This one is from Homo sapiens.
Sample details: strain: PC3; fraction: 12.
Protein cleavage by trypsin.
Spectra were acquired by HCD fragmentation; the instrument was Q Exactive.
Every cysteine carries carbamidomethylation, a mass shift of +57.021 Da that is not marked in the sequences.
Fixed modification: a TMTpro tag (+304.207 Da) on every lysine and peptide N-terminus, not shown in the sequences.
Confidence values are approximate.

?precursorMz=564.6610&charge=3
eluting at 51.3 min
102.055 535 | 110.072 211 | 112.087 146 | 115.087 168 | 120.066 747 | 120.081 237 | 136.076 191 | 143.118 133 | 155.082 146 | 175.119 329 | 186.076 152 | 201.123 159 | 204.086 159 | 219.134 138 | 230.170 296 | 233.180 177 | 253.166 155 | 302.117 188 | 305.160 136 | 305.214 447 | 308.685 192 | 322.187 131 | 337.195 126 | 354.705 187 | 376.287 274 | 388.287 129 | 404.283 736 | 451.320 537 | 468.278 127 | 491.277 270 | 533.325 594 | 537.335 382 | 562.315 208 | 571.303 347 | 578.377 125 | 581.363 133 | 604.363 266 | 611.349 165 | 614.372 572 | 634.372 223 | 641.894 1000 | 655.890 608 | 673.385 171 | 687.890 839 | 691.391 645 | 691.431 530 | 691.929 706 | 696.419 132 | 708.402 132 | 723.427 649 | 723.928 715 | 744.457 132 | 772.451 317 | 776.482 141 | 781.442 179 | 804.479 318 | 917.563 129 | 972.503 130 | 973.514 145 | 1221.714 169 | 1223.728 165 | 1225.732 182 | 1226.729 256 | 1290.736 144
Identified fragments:
120.066	y1 +T
219.134	y2 +V
404.283	b1 +V
533.325	b2 +E
634.372	b3 +T
691.391	b4 +G
804.479	b5 +I
917.563	b6 +L
537.335	b7 2+ +R
614.372	b9 2+ +PG
687.890	b10 2+ +M(+15.99)
102.055	y1-H2O
201.123	y2-H2O
673.385	b4-H2O
376.287	a1
776.482	a5
302.117	int PGM(+15.99)
112.087	Imm-R-NH3
305.214	tag ion
Possible peptides:
  VETGILRPGM(+15.99)VVT	99%
Elemental formula: C68[13C]7H131N17[15N]2O22S | Monoisotopic mass: 1690.9612 Da | Precursor error: -0.0 ppm | Share of listed intensity explained: 39% | Cleavages seen: 11 of 12 | From protein: Elongation factor 1-alpha 2 (EEF1A2, Q05639) | Peptide ends: one end was not made by the enzyme | Order not fixed by the main ion series: P8-G9